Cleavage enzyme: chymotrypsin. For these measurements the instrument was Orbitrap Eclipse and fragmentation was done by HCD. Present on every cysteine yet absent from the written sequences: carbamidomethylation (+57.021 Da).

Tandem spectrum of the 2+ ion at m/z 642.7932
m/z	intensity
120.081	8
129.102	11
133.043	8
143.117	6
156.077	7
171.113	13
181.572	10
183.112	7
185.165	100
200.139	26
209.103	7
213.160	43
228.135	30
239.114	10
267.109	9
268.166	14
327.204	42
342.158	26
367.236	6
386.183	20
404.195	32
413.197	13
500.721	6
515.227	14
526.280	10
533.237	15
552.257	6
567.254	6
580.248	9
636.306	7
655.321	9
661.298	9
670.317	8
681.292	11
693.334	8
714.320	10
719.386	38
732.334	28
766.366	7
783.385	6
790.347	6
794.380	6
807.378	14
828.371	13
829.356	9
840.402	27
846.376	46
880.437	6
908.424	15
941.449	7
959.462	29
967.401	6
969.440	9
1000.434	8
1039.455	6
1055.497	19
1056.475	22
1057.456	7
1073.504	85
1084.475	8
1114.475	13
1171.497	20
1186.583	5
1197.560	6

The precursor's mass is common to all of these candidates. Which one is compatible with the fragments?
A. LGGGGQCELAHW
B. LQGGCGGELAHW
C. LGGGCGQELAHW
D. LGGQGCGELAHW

Option C, LGGGCGQELAHW.

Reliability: 99%
Fragment ions:
133.043 Imm-C(cam)
143.117 a2
171.113 b2
200.139 a3
228.135 b3
342.158 y2
413.197 y3
500.721 y8^2
526.280 y4
655.321 y5
783.385 y6
840.402 y7
1000.434 y8
1039.455 y9-H2O
1057.456 y9
1114.475 y10
1171.497 y11